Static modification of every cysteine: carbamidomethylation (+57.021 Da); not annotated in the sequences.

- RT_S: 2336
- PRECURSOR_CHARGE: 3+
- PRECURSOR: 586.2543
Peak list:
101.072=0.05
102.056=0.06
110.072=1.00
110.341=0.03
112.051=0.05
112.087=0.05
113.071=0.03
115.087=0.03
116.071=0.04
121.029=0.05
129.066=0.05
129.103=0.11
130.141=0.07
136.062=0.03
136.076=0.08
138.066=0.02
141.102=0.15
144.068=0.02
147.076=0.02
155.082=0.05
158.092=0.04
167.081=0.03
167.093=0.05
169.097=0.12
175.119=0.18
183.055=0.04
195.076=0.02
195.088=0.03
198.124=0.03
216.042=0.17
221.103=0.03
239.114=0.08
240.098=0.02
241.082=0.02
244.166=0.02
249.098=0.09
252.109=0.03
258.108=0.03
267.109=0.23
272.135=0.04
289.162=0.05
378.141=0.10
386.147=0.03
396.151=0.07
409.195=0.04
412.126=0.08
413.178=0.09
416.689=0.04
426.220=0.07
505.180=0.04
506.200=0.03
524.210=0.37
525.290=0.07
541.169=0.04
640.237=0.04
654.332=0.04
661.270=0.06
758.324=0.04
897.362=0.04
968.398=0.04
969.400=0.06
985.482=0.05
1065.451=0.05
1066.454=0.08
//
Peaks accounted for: y(1) at 175.119; y(2) at 289.162; y(3) at 426.220; y(4) at 525.290; y(5) at 654.332; y(6) at 897.362; y(7) at 968.398; y(8) at 1065.451; b(2) at 267.109; b(3) at 396.151; b(4) at 524.210; y(1)-NH3 at 158.092; y(2)-NH3 at 272.135; y(3)-NH3 at 409.195; b(2)-H2O at 249.098; b(3)-H2O at 378.141; b(4)-H2O at 506.200; a(2) at 239.114; internal-PA-CO at 141.102; internal-PA at 169.097; internal-EQ-H2O at 240.098; internal-HN at 252.109; internal-EQ at 258.108; internal-PAY[Phospho] at 412.126; internal-PAY[Phospho]E at 541.169; internal-PAY[Phospho]EV at 640.237; Imm-Q at 101.072; Imm-E at 102.056; Imm-H at 110.072; Imm-R-NH3 at 112.087; Imm-Y at 136.076; Imm-Y(ph) at 216.042
Ranked matches:
1. HEEQPAPAY[Phospho]EVHNR: 99%
Formula: C72H106N23O27P
Theoretical neutral mass: 1755.7366 Da
Precursor error: +2.5 ppm
Bond coverage: 11 of 13
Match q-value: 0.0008
Taxon: Mus musculus
Observed mass: 1755.741 Da
Stretches of unproven order: H1-E2, P5-A6

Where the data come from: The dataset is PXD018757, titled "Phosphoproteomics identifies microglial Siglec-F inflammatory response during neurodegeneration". The sample comes from Mus musculus. Conditions of this sample: method: TMT labelled, phosphopeptide enrichment, LC-MS/MS; extract: phosphotyrosine enrichment. Digestion protease: trypsin. Dissociation method: HCD.